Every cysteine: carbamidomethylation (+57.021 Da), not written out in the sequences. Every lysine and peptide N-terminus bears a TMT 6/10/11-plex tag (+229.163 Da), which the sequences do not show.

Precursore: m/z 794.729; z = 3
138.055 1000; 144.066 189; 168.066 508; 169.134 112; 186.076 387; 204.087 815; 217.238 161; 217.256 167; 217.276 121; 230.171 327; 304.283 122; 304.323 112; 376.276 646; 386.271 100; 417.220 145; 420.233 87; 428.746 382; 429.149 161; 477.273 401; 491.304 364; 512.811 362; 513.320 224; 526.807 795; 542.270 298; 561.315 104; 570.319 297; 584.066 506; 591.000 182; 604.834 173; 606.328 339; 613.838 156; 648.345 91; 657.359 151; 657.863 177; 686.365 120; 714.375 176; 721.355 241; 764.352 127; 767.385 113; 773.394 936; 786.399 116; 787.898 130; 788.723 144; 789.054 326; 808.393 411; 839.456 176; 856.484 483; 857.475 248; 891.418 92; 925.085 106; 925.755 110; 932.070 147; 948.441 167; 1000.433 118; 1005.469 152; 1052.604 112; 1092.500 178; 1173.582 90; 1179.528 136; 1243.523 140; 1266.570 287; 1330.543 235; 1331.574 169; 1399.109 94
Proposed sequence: RSPATNPVSSSGGM(ox)SDDDK (confidence 99%)
Modified residues: oxidation on M14; Theoretical neutral mass: 2381.1535 Da; Explained intensity: 54%; Cleavages seen: 13 of 18; Residues the ladder does not order: S2-N6
Peak assignments: 230.171 -> whole tag, 376.276 -> y1, 386.271 -> b1, 420.233 -> b6-NH3²⁺, 428.746 -> b6²⁺, 477.273 -> b7²⁺, 491.304 -> y2, 526.807 -> b8²⁺, 561.315 -> b9-H2O²⁺, 570.319 -> b9²⁺, 604.834 -> b10-H2O²⁺, 606.328 -> y3, 613.838 -> b10²⁺, 648.345 -> b11-H2O²⁺, 657.359 -> b11²⁺, 657.863 -> b11²⁺ isotope, 714.375 -> b13²⁺, 721.355 -> y4, 773.394 -> precursor-CH4SO³⁺, 787.898 -> b14²⁺, 788.723 -> precursor-H2O³⁺, 789.054 -> precursor-NH3³⁺, 808.393 -> y5, 839.456 -> b6-NH3, 856.484 -> b6, 948.441 -> y7-CH4SO, 1005.469 -> y8-CH4SO, 1052.604 -> b8, 1092.500 -> y9-CH4SO, 1179.528 -> y10-CH4SO, 1243.523 -> y10, 1266.570 -> y11-CH4SO

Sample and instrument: The sample was obtained from Rattus norvegicus. Sample details: material: adenohypophysis; multiplexed conditions: negative control and GnRH (gonadorelin) treated. Cleavage enzyme: trypsin. Instrument: Q Exactive HF (fragmentation by HCD).